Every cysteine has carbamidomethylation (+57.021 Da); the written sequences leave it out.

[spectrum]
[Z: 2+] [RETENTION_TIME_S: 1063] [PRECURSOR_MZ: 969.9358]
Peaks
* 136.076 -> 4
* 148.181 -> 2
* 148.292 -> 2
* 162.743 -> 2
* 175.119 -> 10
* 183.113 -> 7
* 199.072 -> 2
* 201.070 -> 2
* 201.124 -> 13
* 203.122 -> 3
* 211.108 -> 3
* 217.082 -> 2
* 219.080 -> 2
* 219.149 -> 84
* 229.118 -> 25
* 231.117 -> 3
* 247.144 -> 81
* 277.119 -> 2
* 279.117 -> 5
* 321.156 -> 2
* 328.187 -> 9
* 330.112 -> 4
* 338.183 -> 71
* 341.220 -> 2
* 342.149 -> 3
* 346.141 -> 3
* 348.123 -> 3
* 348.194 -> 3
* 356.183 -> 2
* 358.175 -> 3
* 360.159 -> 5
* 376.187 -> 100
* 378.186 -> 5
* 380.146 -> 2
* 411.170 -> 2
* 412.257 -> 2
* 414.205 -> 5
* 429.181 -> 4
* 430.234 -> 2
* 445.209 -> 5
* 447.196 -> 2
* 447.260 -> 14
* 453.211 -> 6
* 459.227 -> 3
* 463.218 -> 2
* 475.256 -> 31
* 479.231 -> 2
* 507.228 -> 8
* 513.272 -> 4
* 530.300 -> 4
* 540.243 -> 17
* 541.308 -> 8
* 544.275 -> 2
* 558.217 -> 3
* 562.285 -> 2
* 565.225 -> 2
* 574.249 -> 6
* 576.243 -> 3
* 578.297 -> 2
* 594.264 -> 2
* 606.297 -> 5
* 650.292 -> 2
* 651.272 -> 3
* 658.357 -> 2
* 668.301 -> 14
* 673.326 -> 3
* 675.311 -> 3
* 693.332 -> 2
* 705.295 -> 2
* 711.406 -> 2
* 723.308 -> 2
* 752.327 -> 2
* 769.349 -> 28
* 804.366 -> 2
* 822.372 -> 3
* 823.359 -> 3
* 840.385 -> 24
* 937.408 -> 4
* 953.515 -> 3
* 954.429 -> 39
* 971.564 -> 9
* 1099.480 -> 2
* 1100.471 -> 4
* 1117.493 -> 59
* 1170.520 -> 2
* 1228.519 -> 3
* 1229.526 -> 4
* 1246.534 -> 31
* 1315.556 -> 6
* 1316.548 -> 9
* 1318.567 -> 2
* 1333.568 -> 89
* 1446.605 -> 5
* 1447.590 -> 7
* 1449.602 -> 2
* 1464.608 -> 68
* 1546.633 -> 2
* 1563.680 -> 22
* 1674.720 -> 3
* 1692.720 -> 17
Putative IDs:
1. FVEVMSEYNATQSDYR [very high, 99%]
Modifications: none
Calculated monoisotopic mass: 1937.8465 Da
Mass error: +5.4 ppm
Source protein: Syntaxin-1A (Stx1a, O35526)
Location: 127-142
Protein's organism: Mus musculus
Peak assignments: immonium Y = 136.08, y1 = 175.12, internal SE-H2O = 199.07, internal MS-H2O = 201.07, internal VE-CO = 201.12, internal VM-CO = 203.12, internal VE-H2O = 211.11, internal SE = 217.08, internal MS = 219.08, a2 = 219.15, internal VE = 229.12, internal VM = 231.12, b2 = 247.14, y2-NH3 = 321.16, internal VEV = 328.19, internal MSE-H2O = 330.11, y2 = 338.18, internal EVM-H2O = 342.15, internal MSE = 348.12, a3 = 348.19, b3-H2O = 358.18, internal EVM = 360.16, b3 = 376.19, internal SEY = 380.15, a4 = 447.26, y3 = 453.21, internal VEVM = 459.23, b4 = 475.26, y4 = 540.24, b5 = 606.30, y5-H2O = 650.29, y5-NH3 = 651.27, y5 = 668.30, b6 = 693.33, y6-NH3 = 752.33, y6 = 769.35, b7-H2O = 804.37, b7 = 822.37, y7-NH3 = 823.36, y7 = 840.39, y8-NH3 = 937.41, y8 = 954.43, b9 = 1099.48, y9-NH3 = 1100.47, y9 = 1117.49, b10 = 1170.52, y10-H2O = 1228.52, y10 = 1246.53, y11-H2O = 1315.56, y11-NH3 = 1316.55, y11 = 1333.57, y12-H2O = 1446.61, y12-NH3 = 1447.59, y12 = 1464.61, y13 = 1563.68, y14-H2O = 1674.72, y14 = 1692.72

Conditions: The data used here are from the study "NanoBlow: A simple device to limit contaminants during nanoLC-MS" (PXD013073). The sample originates from Mus musculus. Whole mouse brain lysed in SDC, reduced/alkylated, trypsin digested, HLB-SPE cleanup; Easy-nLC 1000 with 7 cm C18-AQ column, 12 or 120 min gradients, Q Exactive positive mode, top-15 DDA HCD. Recorded for this sample: material: brain tryptic digest; dose: 500 ng peptide injected. Digestion of the proteins employed trypsin. How were the spectra acquired? On Q Exactive, using HCD.